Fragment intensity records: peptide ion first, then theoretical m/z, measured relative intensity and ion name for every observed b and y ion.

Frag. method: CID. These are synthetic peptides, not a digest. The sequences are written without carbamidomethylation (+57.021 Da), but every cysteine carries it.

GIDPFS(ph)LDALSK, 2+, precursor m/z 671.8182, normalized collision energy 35
234.145	400 [y2]
286.140	800 [b3]
347.229	400 [y3]
383.193	100 [b4]
407.191	100 [y7^2]
418.266	600 [y4]
480.726	2199 [y8^2]
529.252	8500 [y9^2]
530.261	600 [b5]
533.293	1100 [y5]
586.765	5200 [y10^2]
643.307	9999 [y11^2]
646.377	1100 [y6]
697.259	100 [b6]
810.343	300 [b7]
813.375	500 [y7]
925.370	500 [b8]
960.444	400 [y8]
996.407	200 [b9]
1057.497	2199 [y9]
1109.491	600 [b10]
1172.523	800 [y10]
1196.523	900 [b11]

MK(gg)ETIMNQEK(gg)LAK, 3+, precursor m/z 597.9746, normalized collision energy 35
187.596	200 [b2^2]
218.150	1400 [y2]
287.190	200 [y4^2]
331.234	1700 [y3]
351.711	200 [y5^2]
359.184	600 [b5^2]
374.186	1500 [b2]
415.740	900 [y6^2]
424.704	700 [b6^2]
472.762	3200 [y7^2]
481.725	1600 [b7^2]
503.228	2500 [b3]
538.282	3701 [y8^2]
545.755	2099 [b8^2]
573.372	6401 [y4]
604.276	700 [b4]
610.276	700 [b9^2]
645.348	1100 [y10^2]
702.414	5698 [y5]
709.869	2600 [y11^2]
717.360	9999 [b5]
731.345	1800 [b10^2]
787.887	1999 [b11^2]
823.405	7499 [b12^2]
830.473	3999 [y6]
848.400	4699 [b6]
944.516	3300 [y7]
962.443	1000 [b7]
1075.556	700 [y8]
1090.502	400 [b8]
1219.545	300 [b9]

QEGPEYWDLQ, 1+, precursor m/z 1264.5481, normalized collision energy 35
541.225	215 [b5]
561.267	1612 [y4]
704.289	1075 [b6]
724.330	1183 [y5]
890.368	1936 [b7]
950.425	1505 [y7]
1005.395	3225 [b8]
1007.447	5268 [y8]
1118.479	9999 [b9]
1136.490	430 [y9]

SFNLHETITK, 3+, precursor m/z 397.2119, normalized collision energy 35
235.108	800 [b2]
364.701	500 [y6^2]
421.243	600 [y7^2]
462.235	100 [b4]
478.264	9999 [y8^2]
551.798	800 [y9^2]
591.335	200 [y5]
728.336	200 [b6]

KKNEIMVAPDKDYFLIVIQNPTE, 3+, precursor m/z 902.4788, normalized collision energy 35
346.161	1400 [y3]
457.760	200 [b8^2]
460.204	1400 [y4]
500.283	200 [b4]
563.800	200 [b10^2]
588.262	800 [y5]
613.367	200 [b5]
627.847	200 [b11^2]
685.361	1000 [b12^2]
701.346	2199 [y6]
744.407	600 [b6]
766.893	900 [b13^2]
790.422	600 [y13^2]
800.415	2600 [y7]
840.427	1300 [b14^2]
843.476	900 [b7]
847.935	1999 [y14^2]
913.499	400 [y8]
914.513	1000 [b8]
953.511	8300 [b16^2]
981.515	200 [y17^2]
1003.045	9701 [b17^2]
1011.566	300 [b9]
1026.583	300 [y9]
1047.035	500 [y18^2]
1059.587	5600 [b18^2]
1103.577	200 [y19^2]
1123.616	1100 [b19^2]
1126.593	900 [b10]
1168.098	300 [y20^2]
1173.651	600 [y10]
1180.638	9999 [b20^2]
1225.120	600 [y21^2]
1254.688	100 [b11]
1279.688	600 [b22^2]
1289.167	700 [y22^2]
1336.715	300 [y11]
1369.714	300 [b12]

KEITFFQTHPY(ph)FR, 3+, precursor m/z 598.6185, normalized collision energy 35
175.119	400 [y1]
258.145	400 [b2]
322.187	200 [y2]
331.639	1000 [y4^2]
371.229	700 [b3]
383.710	1200 [b6^2]
400.168	1000 [y5^2]
450.692	700 [y6^2]
472.277	300 [b4]
498.263	1000 [b8^2]
514.721	700 [y7^2]
565.217	400 [y3]
566.793	4499 [b9^2]
588.255	1999 [y8^2]
619.345	400 [b5]
662.270	9901 [y4]
712.313	2400 [y10^2]
736.834	100 [b11^2]
766.413	400 [b6]
768.855	9999 [y11^2]
799.329	900 [y5]
810.368	400 [b12^2]
833.377	4399 [y12^2]
894.472	400 [b7]
900.376	600 [y6]
995.520	700 [b8]
1132.579	200 [b9]
1175.503	200 [y8]

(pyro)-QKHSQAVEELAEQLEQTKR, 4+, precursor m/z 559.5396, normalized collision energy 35
175.119	200 [y1]
240.134	200 [b2]
258.820	300 [y6^3]
296.646	400 [b5^2]
301.507	100 [y7^3]
303.214	100 [y2]
331.185	200 [y5^2]
332.164	600 [b6^2]
368.200	2700 [y9^3]
381.698	2700 [b7^2]
387.727	1000 [y6^2]
402.203	100 [b11^3]
404.262	400 [y3]
405.895	600 [y10^3]
446.220	1000 [b8^2]
451.756	1400 [y7^2]
464.225	300 [b4]
510.741	1400 [b9^2]
516.278	2500 [y8^2]
524.946	600 [y13^3]
532.320	800 [y4]
548.625	100 [y14^3]
551.796	5200 [y9^2]
567.283	400 [b10^2]
592.284	500 [b5]
602.801	300 [b11^2]
608.338	3200 [y10^2]
611.299	100 [b16^3]
620.322	200 [y16^3]
644.981	300 [b17^3]
661.363	800 [y5]
663.321	1899 [b6]
666.008	700 [y17^3]
667.323	500 [b12^2]
672.859	7499 [y11^2]
708.706	100 [y18^3]
731.352	800 [b13^2]
737.381	9999 [y12^2]
762.389	1300 [b7]
774.447	1200 [y6]
786.915	2500 [y13^2]
787.894	800 [b14^2]
822.434	1000 [y14^2]
891.432	400 [b8]
902.505	300 [y7]
1020.474	300 [b9]
1031.548	100 [y8]

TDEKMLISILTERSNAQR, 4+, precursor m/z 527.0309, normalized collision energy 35
217.082	200 [b2]
346.124	200 [b3]
358.860	700 [y9^3]
359.676	300 [b6^2]
366.199	200 [y6^2]
396.555	500 [y10^3]
416.218	1200 [b7^2]
425.565	1200 [y11^3]
430.720	1600 [y7^2]
459.734	900 [b8^2]
474.219	200 [b4]
481.244	8197 [y8^2]
488.258	200 [y4]
500.955	200 [y13^3]
510.945	200 [b13^3]
516.276	500 [b9^2]
537.786	9999 [y9^2]
539.955	200 [b14^3]
572.818	1400 [b10^2]
575.290	200 [y5]
587.333	300 [y15^3]
594.328	1200 [y10^2]
605.260	100 [b5]
623.342	600 [b11^2]
630.347	1400 [y16^3]
637.844	3200 [y11^2]
668.690	500 [y17^3]
694.386	400 [y12^2]
718.344	1100 [b6]
831.428	1000 [b7]
901.969	100 [b16^2]
918.460	700 [b8]
1031.544	700 [b9]